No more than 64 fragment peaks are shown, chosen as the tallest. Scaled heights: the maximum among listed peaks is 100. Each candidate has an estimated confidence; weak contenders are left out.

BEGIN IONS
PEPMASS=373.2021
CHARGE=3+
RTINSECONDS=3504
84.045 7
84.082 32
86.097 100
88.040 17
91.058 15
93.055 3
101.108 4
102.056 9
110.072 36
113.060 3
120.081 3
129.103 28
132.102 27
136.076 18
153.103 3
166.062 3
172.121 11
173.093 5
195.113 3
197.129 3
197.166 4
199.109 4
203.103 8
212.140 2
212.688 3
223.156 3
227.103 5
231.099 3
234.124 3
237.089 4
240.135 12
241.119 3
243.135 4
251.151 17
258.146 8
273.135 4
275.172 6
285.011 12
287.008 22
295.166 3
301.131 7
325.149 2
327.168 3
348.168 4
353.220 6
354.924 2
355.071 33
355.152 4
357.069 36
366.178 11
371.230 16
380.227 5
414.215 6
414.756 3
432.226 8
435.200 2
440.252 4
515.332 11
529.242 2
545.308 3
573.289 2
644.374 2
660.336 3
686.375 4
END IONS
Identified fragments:
| m/z | ion |
|---|---|
| 132.102 | y1 +L |
| 295.166 | y2 +Y |
| 432.226 | y3 +H |
| 545.308 | y4 +L |
| 660.336 | y5 +D |
| 258.146 | b2 +KE |
| 371.230 | b3 +I |
| 573.289 | b5 +SD |
| 686.375 | b6 +L |
| 414.215 | y3-H2O |
| 240.135 | b2-H2O |
| 241.119 | b2-NH3 |
| 353.220 | b3-H2O |
| 440.252 | b4-H2O |
| 101.108 | a1 |
| 223.156 | int LH-CO |
| 243.135 | int EI |
| 251.151 | int LH |
| 273.135 | int HY-CO |
| 301.131 | int HY |
| 366.178 | int DLH |
| 529.242 | int DLHY |
| 84.045 | immonium E-H2O |
| 84.082 | immonium K-NH3 |
| 86.097 | immonium L/I |
| 88.040 | immonium D |
| 102.056 | immonium E |
| 110.072 | immonium H |
| 136.076 | immonium Y |
Best candidate: KEISDLHYL, 99%
Mods: none
Matched intensity: 59%
Bond coverage: 7 of 8
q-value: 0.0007
Observed mass: 1116.584 Da

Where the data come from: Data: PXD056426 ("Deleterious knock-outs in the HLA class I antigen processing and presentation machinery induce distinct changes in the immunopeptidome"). Sample species: Homo sapiens. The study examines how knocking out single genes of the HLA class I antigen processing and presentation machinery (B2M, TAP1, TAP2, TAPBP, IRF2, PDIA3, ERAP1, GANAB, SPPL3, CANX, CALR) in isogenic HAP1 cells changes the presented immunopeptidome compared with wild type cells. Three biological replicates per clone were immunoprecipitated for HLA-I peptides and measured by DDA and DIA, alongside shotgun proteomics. HLA-I complexes immunoprecipitated with cross-linked W6/32 antibody from 10^8 cells, C18 desalting, iRT spike-in; Easy-nLC 1200 with 450 mm C18 column, 120 min gradient, Q Exactive HF-X, DDA Top20 and DIA. Conditions of this sample: strain: HAP1; material: cultured cells; extract: HLA class I immunopeptides (W6/32 immunoprecipitation). Enzyme field: none; sample not digested. Precursor fragmentation: HCD.